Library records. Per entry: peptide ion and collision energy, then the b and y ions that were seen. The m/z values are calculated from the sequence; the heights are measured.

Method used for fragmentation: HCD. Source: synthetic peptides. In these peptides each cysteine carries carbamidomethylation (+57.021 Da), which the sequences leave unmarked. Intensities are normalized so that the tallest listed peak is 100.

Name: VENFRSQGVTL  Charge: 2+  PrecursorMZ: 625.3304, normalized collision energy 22
[
> '132.102','4' y1
> '229.118','19' b2
> '233.150','100' y2
> '332.218','2' y3
> '343.161','4' b3
> '389.239','4' y4
> '459.725','8' b8++
> '490.230','1' b4
> '509.259','27' b9++
> '511.275','6' y9++
> '517.298','2' y5
> '559.783','66' b10++
> '575.796','3' y10++
> '604.330','3' y6
> '646.331','6' b5
> '733.363','2' b6
> '760.431','6' y7
> '861.421','15' b7
> '907.500','4' y8
> '918.443','12' b8
> '1017.511','100' b9
> '1021.543','22' y9
> '1118.559','5' b10
> '1150.585','2' y10
]

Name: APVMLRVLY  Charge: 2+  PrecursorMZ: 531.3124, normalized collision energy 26
[
> '169.097','30' b2
> '182.081','22' y1
> '268.166','18' b3
> '295.165','10' y2
> '334.699','2' b6++
> '384.233','8' b7++
> '399.206','7' b4
> '440.775','23' b8++
> '447.267','5' y7++
> '495.794','100' y8++
> '512.290','3' b5
> '550.335','12' y4
> '663.419','30' y5
> '668.391','5' b6
> '767.460','20' b7
> '794.459','69' y6
> '880.544','18' b8
> '893.528','60' y7
> '990.581','6' y8
]

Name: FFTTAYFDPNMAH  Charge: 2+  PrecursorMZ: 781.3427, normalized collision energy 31
[
> '156.077','39' y1
> '227.114','17' y2
> '295.144','45' b2
> '358.154','9' y3
> '396.192','14' b3
> '416.176','1' y7++
> '472.197','3' y4
> '568.277','4' b5
> '569.250','100' y5
> '684.277','21' y6
> '731.340','2' b6
> '831.345','28' y7
> '994.409','36' y8
> '1065.446','18' y9
> '1166.494','12' y10
> '1267.541','12' y11
]